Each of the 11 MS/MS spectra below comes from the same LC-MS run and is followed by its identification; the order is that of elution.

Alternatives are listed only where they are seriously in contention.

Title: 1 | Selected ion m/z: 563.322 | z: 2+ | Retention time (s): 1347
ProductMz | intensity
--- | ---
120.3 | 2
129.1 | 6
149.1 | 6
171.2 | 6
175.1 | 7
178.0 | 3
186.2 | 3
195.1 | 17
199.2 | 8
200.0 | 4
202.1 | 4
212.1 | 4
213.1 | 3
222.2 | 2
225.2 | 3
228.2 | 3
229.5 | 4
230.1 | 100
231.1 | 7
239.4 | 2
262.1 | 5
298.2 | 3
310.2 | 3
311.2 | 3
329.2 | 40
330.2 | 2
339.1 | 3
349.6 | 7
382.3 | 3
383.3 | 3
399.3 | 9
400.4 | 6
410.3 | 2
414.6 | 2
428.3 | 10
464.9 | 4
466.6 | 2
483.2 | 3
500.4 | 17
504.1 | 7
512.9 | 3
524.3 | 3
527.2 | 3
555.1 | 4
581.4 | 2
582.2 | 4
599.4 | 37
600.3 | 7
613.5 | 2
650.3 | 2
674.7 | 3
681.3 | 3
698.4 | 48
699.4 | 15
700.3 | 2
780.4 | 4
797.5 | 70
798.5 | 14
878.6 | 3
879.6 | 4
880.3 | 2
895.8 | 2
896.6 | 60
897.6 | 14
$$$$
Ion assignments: y1 (175.1) | y2 (262.1) | y4 (500.4) | y5 (599.4) | y6 (698.4) | y7 (797.5) | y8 (896.6) | b2 (230.1) | b3 (329.2) | b4 (428.3) | y3-NH3 (382.3) | y4-NH3 (483.2) | y5-H2O (581.4) | y7-NH3 (780.4) | y8-H2O (878.6) | y8-NH3 (879.6) | b2-H2O (212.1) | b4-H2O (410.3) | a2 (202.1) | y3 or y7^2 (399.3) | y5+i (600.3) | y6+i (699.4) | y7+i (798.5) | y8+i (897.6)
Top candidate: TQVVVVTHSR
Reliability: 99%

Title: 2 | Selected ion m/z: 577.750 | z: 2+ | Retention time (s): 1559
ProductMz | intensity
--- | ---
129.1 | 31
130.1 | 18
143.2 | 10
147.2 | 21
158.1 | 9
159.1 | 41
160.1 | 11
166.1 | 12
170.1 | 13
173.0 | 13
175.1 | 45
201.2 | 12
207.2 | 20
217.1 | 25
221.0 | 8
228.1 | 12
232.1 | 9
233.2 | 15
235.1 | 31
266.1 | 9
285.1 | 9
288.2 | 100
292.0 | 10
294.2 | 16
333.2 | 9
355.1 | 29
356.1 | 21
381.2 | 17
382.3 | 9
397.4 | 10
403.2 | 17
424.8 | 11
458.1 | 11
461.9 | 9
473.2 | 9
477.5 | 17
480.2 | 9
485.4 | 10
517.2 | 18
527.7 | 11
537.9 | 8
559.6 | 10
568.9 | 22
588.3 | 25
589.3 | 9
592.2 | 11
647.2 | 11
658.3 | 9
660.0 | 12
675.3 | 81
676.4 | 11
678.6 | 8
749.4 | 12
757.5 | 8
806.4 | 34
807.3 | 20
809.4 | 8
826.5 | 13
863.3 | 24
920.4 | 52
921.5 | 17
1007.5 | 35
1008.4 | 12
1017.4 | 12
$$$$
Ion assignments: y1 (175.1) | y2 (288.2) | y3 (403.2) | y4 (517.2) | y5 (588.3) | y6 (675.3) | y7 (806.4) | y8 (863.3) | y9 (920.4) | y10 (1007.5) | b2 (235.1) | b3 (292.0) | b5 (480.2) | y1-NH3 (158.1) | y6-NH3 (658.3) | b2-H2O (217.1) | prec-H2O^2 (568.9) | y5+i (589.3) | y6+i (676.4) | y7+i (807.3) | y9+i (921.5) | y10+i (1008.4)
Top candidate: M[+15.9949]SGGMSANDLR
Reliability: 99%

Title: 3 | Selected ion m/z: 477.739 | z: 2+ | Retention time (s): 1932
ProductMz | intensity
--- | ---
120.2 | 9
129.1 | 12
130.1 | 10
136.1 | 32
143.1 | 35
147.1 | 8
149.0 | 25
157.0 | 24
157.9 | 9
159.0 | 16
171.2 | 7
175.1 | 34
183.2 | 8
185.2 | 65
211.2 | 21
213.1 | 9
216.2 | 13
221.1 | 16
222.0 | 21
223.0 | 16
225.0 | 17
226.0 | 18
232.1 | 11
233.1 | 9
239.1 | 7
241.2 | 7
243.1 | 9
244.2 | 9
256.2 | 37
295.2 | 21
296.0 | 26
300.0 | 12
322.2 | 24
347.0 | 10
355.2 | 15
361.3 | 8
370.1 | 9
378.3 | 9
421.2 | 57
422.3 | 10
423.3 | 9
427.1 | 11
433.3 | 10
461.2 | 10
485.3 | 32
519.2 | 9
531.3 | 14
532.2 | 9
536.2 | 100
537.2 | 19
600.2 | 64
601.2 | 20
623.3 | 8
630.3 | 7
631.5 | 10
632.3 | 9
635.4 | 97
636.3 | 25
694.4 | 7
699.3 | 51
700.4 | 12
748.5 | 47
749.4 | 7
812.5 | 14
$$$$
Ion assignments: y1 (175.1) | y2 (322.2) | y3 (485.3) | y4 (600.2) | y5 (699.3) | y6 (812.5) | b2 (143.1) | b3 (256.2) | b4 (355.2) | b3-NH3 (239.1) | Y immonium (136.1) | y4+i (601.2) | y5+i (700.4)
Top candidate: AALVDYM[+15.9949]R
Reliability: 99%

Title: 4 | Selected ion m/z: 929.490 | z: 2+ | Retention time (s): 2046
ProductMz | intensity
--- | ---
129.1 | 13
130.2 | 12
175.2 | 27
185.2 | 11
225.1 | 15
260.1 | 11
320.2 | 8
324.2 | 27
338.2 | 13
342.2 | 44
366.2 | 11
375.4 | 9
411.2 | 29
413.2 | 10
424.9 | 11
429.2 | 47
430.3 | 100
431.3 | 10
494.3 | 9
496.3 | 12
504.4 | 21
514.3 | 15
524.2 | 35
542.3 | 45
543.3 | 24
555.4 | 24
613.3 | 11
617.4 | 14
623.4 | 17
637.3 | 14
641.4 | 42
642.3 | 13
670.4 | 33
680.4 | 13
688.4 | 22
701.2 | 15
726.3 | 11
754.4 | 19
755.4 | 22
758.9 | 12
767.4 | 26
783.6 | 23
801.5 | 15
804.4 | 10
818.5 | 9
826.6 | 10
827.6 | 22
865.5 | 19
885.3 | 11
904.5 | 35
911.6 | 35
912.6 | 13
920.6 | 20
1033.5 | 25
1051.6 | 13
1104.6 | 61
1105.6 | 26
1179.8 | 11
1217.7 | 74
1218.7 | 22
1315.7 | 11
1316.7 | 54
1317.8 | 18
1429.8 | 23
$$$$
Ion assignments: y1 (175.2) | y4 (430.3) | y5 (543.3) | y6 (680.4) | y7 (767.4) | y8 (904.5) | y9 (1033.5) | y10 (1104.6) | y11 (1217.7) | y12 (1316.7) | y13 (1429.8) | y14^2 (758.9) | y15^2 (827.6) | b3 (342.2) | b4 (429.2) | b5 (542.3) | b6 (641.4) | b7 (754.4) | b12 (1315.7) | b3-H2O (324.2) | b4-H2O (411.2) | b5-H2O (524.2) | b6-H2O (623.4) | a5 (514.3) | a6 (613.3) | y4-NH3 or b8^2 (413.2) | prec-H2O^2 (920.6) | y4+i (431.3) | b6+i (642.3) | y10+i (1105.6) | y11+i (1218.7) | y12+i (1317.8)
Top candidate: GFHSLVIAEHSHIPASR
Reliability: 99%

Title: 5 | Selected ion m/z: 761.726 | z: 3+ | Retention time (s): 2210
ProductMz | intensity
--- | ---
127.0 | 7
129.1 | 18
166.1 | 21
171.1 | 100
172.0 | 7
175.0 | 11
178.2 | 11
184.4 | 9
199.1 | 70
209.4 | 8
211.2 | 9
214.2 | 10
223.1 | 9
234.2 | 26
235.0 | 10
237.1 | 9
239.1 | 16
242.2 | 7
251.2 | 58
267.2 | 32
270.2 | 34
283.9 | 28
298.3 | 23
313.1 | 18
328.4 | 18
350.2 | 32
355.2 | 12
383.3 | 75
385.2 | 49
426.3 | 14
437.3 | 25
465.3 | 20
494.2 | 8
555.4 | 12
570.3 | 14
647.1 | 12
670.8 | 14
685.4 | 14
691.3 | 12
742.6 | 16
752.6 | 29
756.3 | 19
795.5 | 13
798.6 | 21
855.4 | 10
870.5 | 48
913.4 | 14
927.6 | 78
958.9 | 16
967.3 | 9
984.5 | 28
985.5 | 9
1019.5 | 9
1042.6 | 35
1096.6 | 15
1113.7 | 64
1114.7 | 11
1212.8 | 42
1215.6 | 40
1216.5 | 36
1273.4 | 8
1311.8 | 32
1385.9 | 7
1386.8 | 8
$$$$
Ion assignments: y1 (175.0) | y8 (1019.5) | y10 (1215.6) | y12 (1385.9) | y18^2 (967.3) | b2 (251.2) | b3 (350.2) | a2 (223.1) | b16^2 or y6 (795.5) | y10+i (1216.5) | y12+i (1386.8)
Top candidate: LHVISGGPHGIPVSHTEEFNR
Reliability: 90%

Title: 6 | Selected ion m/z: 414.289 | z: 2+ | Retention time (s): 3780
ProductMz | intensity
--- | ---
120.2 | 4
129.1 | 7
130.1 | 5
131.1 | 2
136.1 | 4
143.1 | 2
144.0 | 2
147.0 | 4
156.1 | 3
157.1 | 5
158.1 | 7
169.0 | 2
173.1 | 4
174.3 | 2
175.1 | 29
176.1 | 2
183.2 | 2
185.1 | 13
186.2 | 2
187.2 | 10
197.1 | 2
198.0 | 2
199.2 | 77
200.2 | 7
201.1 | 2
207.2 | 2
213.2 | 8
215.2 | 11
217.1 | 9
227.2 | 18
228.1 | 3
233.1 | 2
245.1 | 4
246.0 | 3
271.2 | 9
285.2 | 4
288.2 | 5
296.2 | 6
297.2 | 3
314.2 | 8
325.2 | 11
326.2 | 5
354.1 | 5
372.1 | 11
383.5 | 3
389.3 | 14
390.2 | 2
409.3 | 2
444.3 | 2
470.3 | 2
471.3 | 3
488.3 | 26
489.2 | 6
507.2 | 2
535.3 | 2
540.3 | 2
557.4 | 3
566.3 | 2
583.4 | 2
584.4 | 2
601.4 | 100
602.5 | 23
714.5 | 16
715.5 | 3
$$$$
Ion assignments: y1 (175.1) | y2 (288.2) | y3 (389.3) | y4 (488.3) | y5 (601.4) | y6 (714.5) | b2 (227.2) | y1-H2O (157.1) | y1-NH3 (158.1) | y2-NH3 (271.2) | y3-NH3 (372.1) | y4-H2O (470.3) | y4-NH3 (471.3) | a2 (199.2) | y3+i (390.2) | y4+i (489.2) | y5+i (602.5) | y6+i (715.5)
Top candidate: LILVTLR
Reliability: 98%

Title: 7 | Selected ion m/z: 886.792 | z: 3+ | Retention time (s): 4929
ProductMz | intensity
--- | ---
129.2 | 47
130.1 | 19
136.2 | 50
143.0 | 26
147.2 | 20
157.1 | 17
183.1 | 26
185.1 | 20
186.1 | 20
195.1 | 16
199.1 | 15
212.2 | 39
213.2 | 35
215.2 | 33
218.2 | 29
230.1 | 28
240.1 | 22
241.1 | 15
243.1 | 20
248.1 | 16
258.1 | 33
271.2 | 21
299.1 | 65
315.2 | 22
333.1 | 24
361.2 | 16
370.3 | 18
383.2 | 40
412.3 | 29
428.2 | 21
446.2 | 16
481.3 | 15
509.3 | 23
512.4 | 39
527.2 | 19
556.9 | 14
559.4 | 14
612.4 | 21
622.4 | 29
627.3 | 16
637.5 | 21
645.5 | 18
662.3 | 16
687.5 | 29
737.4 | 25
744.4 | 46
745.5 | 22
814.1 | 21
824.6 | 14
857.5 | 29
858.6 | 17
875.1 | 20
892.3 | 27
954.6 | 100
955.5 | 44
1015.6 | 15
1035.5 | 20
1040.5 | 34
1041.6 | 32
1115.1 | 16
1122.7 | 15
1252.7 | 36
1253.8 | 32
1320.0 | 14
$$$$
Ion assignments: y1 (147.2) | y2 (218.2) | y3 (333.1) | y4 (446.2) | y5 (559.4) | y7 (687.5) | y8 (744.4) | y9 (857.5) | y10 (954.6) | y11 (1041.6) | y13 (1252.7) | y13^2 (627.3) | b2 (258.1) | b4 (428.2) | y1-H2O (129.2) | b2-H2O (240.1) | b10-NH3 (1040.5) | a2 (230.1) | b3 or y3-H2O (315.2) | Y immonium (136.2) | y8+i (745.5) | y9+i (858.6) | y10+i (955.5) | y13+i (1253.8)
Top candidate: QEGISDGKLEVYSPNSPLGGALLDAK
Reliability: 99%

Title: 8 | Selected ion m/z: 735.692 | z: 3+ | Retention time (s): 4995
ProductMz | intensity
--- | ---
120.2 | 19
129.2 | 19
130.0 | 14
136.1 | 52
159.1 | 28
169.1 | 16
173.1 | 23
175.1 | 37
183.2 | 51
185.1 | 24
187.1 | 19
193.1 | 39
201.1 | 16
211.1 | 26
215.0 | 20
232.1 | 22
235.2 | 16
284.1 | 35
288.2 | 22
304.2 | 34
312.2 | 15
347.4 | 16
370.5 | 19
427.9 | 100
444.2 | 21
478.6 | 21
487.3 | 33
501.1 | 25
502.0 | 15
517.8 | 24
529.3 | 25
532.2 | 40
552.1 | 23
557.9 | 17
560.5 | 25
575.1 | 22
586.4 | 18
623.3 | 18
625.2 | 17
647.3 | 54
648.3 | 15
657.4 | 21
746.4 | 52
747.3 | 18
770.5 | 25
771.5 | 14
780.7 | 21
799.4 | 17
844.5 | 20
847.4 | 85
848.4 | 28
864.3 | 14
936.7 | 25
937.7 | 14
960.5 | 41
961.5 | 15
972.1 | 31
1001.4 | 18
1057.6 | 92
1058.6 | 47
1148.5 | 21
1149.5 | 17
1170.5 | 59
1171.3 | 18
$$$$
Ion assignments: y1 (175.1) | y2 (304.2) | y4 (532.2) | y5 (647.3) | y6 (746.4) | y7 (847.4) | y8 (960.5) | y9 (1057.6) | y9^2 (529.3) | b7^2 (427.9) | b8 (1001.4) | b8^2 (501.1) | b9 (1148.5) | b9^2 (575.1) | b10^2 (623.3) | b12^3 (487.3) | a3 (312.2) | F immonium (120.2) | y5+i (648.3) | y6+i (747.3) | y7+i (848.4) | y8+i (961.5) | y9+i (1058.6) | b9+i (1149.5)
Top candidate: NPKDHFDFFPLTVDVEER
Reliability: 99%

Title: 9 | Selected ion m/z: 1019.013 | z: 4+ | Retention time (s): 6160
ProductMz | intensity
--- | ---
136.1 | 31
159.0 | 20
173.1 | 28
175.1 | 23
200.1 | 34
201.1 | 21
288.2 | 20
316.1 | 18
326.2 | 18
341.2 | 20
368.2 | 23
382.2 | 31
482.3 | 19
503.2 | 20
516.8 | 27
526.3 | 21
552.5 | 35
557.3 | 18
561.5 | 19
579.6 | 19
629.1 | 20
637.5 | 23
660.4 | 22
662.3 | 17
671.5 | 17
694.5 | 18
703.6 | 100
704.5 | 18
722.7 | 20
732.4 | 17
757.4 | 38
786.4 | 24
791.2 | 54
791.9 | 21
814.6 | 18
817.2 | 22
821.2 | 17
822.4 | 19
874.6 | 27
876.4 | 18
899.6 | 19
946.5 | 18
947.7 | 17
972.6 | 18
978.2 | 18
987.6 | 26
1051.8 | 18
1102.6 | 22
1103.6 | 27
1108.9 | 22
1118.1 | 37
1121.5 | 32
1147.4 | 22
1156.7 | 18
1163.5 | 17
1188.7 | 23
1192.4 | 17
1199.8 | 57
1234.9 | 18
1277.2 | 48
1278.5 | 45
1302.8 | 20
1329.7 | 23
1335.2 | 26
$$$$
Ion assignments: y1 (175.1) | y2 (288.2) | y11 (1302.8) | y13^2 (757.4) | y14^2 (814.6) | y21^2 (1234.9) | y22^2 (1278.5) | b7^2 (382.2) | b8 (876.4) | b9^2 (482.3) | b11 (1121.5) | b11^2 (561.5) | b14^2 (703.6) | b25^2 (1329.7) | b11-H2O (1103.6) | Y immonium (136.1)
Top candidate: NAHPM[+15.9949]PVLSSAVNALSAYYQDSLDPLDNKQVELSTIR
Reliability: 90%

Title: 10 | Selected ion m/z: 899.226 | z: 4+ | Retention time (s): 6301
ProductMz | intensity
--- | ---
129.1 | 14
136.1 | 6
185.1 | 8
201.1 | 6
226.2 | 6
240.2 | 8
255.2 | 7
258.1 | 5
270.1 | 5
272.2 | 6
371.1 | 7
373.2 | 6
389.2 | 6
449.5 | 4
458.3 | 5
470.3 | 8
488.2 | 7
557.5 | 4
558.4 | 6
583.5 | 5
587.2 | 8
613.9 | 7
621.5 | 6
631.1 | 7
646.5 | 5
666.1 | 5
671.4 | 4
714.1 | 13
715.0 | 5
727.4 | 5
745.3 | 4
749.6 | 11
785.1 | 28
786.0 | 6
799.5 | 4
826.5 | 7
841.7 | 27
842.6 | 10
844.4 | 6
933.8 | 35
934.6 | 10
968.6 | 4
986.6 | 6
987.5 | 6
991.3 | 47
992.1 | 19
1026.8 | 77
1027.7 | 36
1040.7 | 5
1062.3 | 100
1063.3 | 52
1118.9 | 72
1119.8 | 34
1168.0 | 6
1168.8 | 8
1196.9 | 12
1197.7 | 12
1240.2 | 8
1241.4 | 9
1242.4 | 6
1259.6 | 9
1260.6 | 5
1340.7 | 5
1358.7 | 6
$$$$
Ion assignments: y2 (272.2) | y4 (470.3) | y5 (583.5) | y11^2 (613.9) | y13^2 (714.1) | y14^2 (749.6) | y15^2 (785.1) | y16^2 (841.7) | y18^2 (933.8) | y19^2 (991.3) | y20^2 (1026.8) | y21^2 (1062.3) | y22^2 (1118.9) | y24^2 (1196.9) | y25^2 (1240.2) | b2 (258.1) | b5 (646.5) | b6 (745.3) | b7 (844.4) | b8^2 (458.3) | b9 (986.6) | b10^2 (558.4) | b12 (1259.6) | b13 (1358.7) | y2-NH3 (255.2) | b2-H2O (240.2) | b6-H2O (727.4) | b7-H2O (826.5) | b9-H2O (968.6) | Y immonium (136.1) | b12+i (1260.6)
Top candidate: EKPQYVVAAESGVIAADALIAAAERGDSEVLPTPR
Reliability: 99%

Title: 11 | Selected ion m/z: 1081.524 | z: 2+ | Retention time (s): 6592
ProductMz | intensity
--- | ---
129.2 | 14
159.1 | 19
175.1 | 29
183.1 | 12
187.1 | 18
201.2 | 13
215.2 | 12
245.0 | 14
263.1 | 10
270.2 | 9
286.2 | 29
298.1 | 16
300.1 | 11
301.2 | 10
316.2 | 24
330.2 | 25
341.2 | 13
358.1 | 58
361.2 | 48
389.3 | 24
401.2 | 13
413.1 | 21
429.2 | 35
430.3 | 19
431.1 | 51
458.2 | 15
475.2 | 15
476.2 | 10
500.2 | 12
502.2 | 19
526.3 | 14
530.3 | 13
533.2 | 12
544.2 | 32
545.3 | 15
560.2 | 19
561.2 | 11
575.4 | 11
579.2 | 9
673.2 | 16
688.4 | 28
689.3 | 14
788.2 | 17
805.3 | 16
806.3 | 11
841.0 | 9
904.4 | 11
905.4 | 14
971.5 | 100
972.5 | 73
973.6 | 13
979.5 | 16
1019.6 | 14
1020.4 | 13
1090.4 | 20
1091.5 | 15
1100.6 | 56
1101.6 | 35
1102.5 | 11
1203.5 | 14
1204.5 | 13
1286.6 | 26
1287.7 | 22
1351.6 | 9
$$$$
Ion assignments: y1 (175.1) | y3 (389.3) | y5 (575.4) | y6 (688.4) | y9 (971.5) | y10 (1100.6) | y11 (1286.6) | b7 (805.3) | y2-H2O (270.2) | b3-NH3 (358.1) | b4-NH3 (429.2) | b5-NH3 (544.2) | b6-NH3 (673.2) | b7-NH3 (788.2) | a5 (533.2) | W immonium (159.1) | b5-NH3+i (545.3) | y6+i (689.3) | y9+i (972.5) | y10+i (1101.6) | y11+i (1287.7)
Top candidate: QFVADEDAWEPADLSVTLR
Reliability: 99%

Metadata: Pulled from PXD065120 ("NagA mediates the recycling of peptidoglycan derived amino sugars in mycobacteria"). The sample was sourced from Mycolicibacterium smegmatis. Cleaved with trypsin. The peptides were measured on Orbitrap Fusion. Fragment m/z values are accurate only to about 0.5.